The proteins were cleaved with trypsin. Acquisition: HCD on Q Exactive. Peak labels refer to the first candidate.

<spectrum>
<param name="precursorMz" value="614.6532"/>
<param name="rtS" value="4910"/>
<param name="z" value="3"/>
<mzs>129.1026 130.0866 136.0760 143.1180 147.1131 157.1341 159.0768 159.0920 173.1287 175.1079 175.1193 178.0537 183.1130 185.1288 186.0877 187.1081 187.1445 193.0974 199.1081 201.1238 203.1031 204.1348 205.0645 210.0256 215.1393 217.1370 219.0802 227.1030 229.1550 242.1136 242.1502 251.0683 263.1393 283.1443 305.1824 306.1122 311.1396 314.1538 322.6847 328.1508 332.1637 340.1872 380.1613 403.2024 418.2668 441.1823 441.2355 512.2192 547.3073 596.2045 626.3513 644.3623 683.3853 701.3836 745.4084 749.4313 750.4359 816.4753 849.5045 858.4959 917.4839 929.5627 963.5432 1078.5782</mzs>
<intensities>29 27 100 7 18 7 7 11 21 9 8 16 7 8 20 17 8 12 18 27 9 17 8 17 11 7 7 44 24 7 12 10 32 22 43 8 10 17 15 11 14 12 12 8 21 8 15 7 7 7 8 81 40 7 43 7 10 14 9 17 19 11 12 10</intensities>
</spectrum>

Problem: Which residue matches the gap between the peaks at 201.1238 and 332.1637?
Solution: Gap of 131.0399 observed, consistent with residue mass 131.0405 for methionine (M).

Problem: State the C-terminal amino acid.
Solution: The residue is lysine (K).

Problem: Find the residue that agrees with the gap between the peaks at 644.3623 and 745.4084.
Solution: The residue matching the gap of 101.0461 is threonine (T), residue mass 101.0477.

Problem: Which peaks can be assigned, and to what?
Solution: 147.1131 -> y1 | 204.1348 -> y2 | 305.1824 -> y3 | 418.2668 -> y4 | 547.3073 -> y5 | 644.3623 -> y6 | 322.6847 -> y6(2+) | 745.4084 -> y7 | 858.4959 -> y8 | 1078.5782 -> y10 | 201.1238 -> b2 | 332.1637 -> b3 | 129.1026 -> y1-18 | 130.0866 -> y1-17 | 187.1081 -> y2-17 | 626.3513 -> y6-18 | 183.1130 -> b2-18 | 314.1538 -> b3-18 | 173.1287 -> a2 | 157.1341 -> internal LA-28 | 159.0768 -> internal TG | 185.1288 -> internal LA | 187.1445 -> internal IT-28 | 199.1081 -> internal TP | 205.0645 -> internal M[Oxidation]G | 215.1393 -> internal IT | 219.0802 -> internal SM | 227.1030 -> internal PE | 306.1122 -> internal TM[Oxidation]G | 328.1508 -> internal TPE | 340.1872 -> internal PEI | 403.2024 -> internal SMLA | 441.2355 -> internal ITPE | 136.0760 -> immonium Y

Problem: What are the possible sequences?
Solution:
1) ISMLATM[Oxidation]GYITPEITGK - very high, 99%

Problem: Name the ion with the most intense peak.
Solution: At m/z 136.0760 the ion is immonium Y, which denotes the immonium ion of tyrosine.